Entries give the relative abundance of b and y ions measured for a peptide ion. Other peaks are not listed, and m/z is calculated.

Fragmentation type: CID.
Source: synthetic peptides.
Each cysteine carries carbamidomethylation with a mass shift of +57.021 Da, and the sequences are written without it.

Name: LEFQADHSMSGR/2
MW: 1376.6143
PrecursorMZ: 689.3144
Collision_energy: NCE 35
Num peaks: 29
232.140 1 y2
243.134 7 b2
319.172 5 y3
337.656 1 y6 2+
390.202 3 b3
395.169 1 y7 2+
430.688 3 y8 2+
450.213 7 y4
464.712 1 b8 2+
494.717 5 y9 2+
518.261 2 b4
537.245 26 y5
568.251 100 y10 2+
573.748 9 b10 2+
589.298 3 b5
602.259 1 b11 2+
632.772 13 y11 2+
674.304 34 y6
704.325 3 b6
789.331 34 y7
841.384 10 b7
860.368 48 y8
928.416 10 b8
988.427 13 y9
1059.456 4 b9
1135.495 13 y10
1146.488 2 b10
1203.510 2 b11
1264.537 1 y11

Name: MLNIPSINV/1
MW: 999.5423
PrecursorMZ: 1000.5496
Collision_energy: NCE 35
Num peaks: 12
345.213 1 y3
359.175 3 b3
432.245 1 y4
472.259 6 b4
529.298 100 y5
569.312 2 b5
642.382 7 y6
656.344 8 b6
756.425 5 y7
769.428 50 b7
869.509 1 y8
883.471 18 b8

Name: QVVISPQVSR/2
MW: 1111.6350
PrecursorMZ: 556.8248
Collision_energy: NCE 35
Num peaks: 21
175.119 1 y1
228.134 9 b2
262.151 7 y2
293.669 4 y5 2+
327.203 12 b3
337.185 1 y6 2+
361.219 3 y3
393.727 7 y7 2+
440.287 7 b4
443.261 9 y8 2+
489.278 1 y4
527.319 4 b5
586.331 56 y5
624.372 1 b6
673.363 100 y6
752.430 1 b7
786.447 35 y7
851.499 1 b8
885.515 36 y8
938.531 1 b9
984.584 1 y9

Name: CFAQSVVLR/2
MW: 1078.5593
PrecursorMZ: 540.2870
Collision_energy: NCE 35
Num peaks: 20
175.119 7 y1
243.674 1 y4 2+
287.190 1 y5 2+
288.203 17 y2
308.106 34 b2
351.219 1 y6 2+
379.143 43 b3
386.737 1 y7 2+
387.271 31 y3
460.272 2 y8 2+
486.340 15 y4
507.202 23 b4
573.372 52 y5
594.234 4 b5
693.302 6 b6
701.430 44 y6
772.468 100 y7
792.371 5 b7
905.455 6 b8
919.536 2 y8

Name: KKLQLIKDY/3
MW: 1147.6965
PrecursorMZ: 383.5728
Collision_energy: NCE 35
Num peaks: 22
129.102 22 b2 2+
182.081 54 y1
185.644 1 b3 2+
213.105 1 y3 2+
257.197 1 b2
269.647 15 y4 2+
306.216 7 b5 2+
326.189 19 y5 2+
362.758 87 b6 2+
370.281 6 b3
390.219 1 y6 2+
425.203 45 y3
426.805 20 b7 2+
446.761 29 y7 2+
498.340 3 b4
510.808 100 y8 2+
538.287 93 y4
611.424 3 b5
651.371 40 y5
724.508 6 b6
779.430 1 y6
892.514 1 y7

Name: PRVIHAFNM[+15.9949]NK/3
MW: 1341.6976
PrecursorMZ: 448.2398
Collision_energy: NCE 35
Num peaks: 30
127.584 1 b2 2+
131.081 1 y2 2+
147.113 1 y1
204.599 1 y3 2+
254.161 3 b2
261.156 2 y2
302.190 100 b5 2+
335.155 4 y5 2+
337.708 47 b6 2+
353.230 4 b3
370.673 14 y6 2+
408.191 3 y3
411.243 16 b7 2+
439.203 8 y7 2+
466.314 27 b4
468.264 13 b8 2+
495.745 2 y8 2+
522.234 28 y4
541.782 8 b9 2+
545.279 2 y9 2+
598.803 23 b10 2+
603.373 32 b5
623.330 1 y10 2+
669.302 40 y5
674.410 4 b6
740.340 44 y6
821.478 2 b7
877.398 1 y7
935.521 1 b8
1089.551 1 y9

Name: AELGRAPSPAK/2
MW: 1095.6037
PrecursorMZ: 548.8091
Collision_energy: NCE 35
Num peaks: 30
201.087 11 b2
218.150 3 y2
250.147 1 y5 2+
264.150 1 b5 2+
285.666 1 y6 2+
299.669 1 b6 2+
314.171 1 b3
315.203 25 y3
348.195 1 b7 2+
363.716 1 y7 2+
371.193 1 b4
391.711 1 b8 2+
392.227 5 y8 2+
402.235 3 y4
440.238 9 b9 2+
448.769 100 y9 2+
475.756 4 b10 2+
499.287 8 y5
513.291 11 y10 2+
527.294 9 b5
570.325 10 y6
598.331 12 b6
695.383 3 b7
726.426 2 y7
782.416 42 b8
783.447 38 y8
879.468 5 b9
896.531 22 y9
950.505 42 b10
1025.574 1 y10

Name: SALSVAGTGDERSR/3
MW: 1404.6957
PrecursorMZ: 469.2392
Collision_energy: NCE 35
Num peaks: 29
159.076 11 b2
175.119 2 y1
209.630 1 y3 2+
262.151 1 y2
272.160 13 b3
274.151 10 y4 2+
331.664 4 y5 2+
359.193 9 b4
360.175 6 y6 2+
410.699 19 y7 2+
418.252 2 y3
439.210 62 y8 2+
458.261 22 b5
474.728 35 y9 2+
524.263 45 y10 2+
529.298 7 b6
547.295 3 y4
567.779 73 y11 2+
572.783 1 b12 2+
586.320 5 b7
616.299 3 b13 2+
624.321 100 y12 2+
659.839 2 y13 2+
662.322 1 y5
687.367 2 b8
719.343 1 y6
744.389 1 b9
820.391 1 y7
859.416 1 b10